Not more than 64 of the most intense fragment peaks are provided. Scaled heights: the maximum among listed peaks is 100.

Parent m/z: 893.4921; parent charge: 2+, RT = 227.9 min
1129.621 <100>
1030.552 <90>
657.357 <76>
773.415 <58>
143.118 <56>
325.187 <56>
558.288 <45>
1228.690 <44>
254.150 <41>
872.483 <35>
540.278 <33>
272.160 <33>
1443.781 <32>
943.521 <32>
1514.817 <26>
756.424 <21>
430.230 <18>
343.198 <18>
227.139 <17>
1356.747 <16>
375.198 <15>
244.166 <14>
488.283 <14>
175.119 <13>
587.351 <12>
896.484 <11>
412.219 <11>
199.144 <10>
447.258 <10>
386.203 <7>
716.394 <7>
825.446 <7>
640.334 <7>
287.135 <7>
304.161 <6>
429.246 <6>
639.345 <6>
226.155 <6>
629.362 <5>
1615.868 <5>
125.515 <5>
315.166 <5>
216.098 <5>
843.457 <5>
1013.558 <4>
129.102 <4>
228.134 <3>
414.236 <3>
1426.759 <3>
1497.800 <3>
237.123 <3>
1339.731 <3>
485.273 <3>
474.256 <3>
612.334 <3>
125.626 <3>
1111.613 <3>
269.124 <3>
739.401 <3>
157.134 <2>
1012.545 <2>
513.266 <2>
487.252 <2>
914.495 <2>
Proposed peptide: (+57.02)-LTASQVVSAVGEVLAER, probability 0.75
Measured neutral mass: 1784.970 Da
Assigned peaks:
ion	m/z
a1	143.118
y1	175.119
int. VV	199.144
int. SQ	216.098
int. QV	228.134
a2	244.166
b2-H2O	254.150
b2	272.160
y2-NH3	287.135
y2	304.161
int. SQV	315.166
b3-H2O	325.187
b3	343.198
y3	375.198
int. ASQV	386.203
b4-H2O	412.219
int. SQVV	414.236
b4	430.230
y4	488.283
b5-H2O	540.278
b5	558.288
y5	587.351
a6	629.362
b6-H2O	639.345
b6-NH3	640.334
b6	657.357
y6	716.394
b7-NH3	739.401
b7	756.424
y7	773.415
b8-H2O	825.446
b8	843.457
y8	872.483
b9-H2O	896.484
b9	914.495
y9	943.521
y10-H2O	1012.545
b10	1013.558
y10	1030.552
y11-H2O	1111.613
y11	1129.621
y12	1228.690
y13-NH3	1339.731
y13	1356.747
y14-NH3	1426.759
y14	1443.781
y15-NH3	1497.800
y15	1514.817
y16	1615.868

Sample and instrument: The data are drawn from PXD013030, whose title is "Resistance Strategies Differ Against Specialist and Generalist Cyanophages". Proteins extracted in 2% SDC with sonication, reduced, alkylated and digested twice with trypsin, desalted on C18 tips; label-free reverse-phase nanoLC (180 min gradient) on a Q Exactive Plus, positive mode, top-10 HCD. Experimental condition: organism: Synechococcus; treatment: cyanophage infection. Protein cleavage by trypsin. Acquired with HCD fragmentation.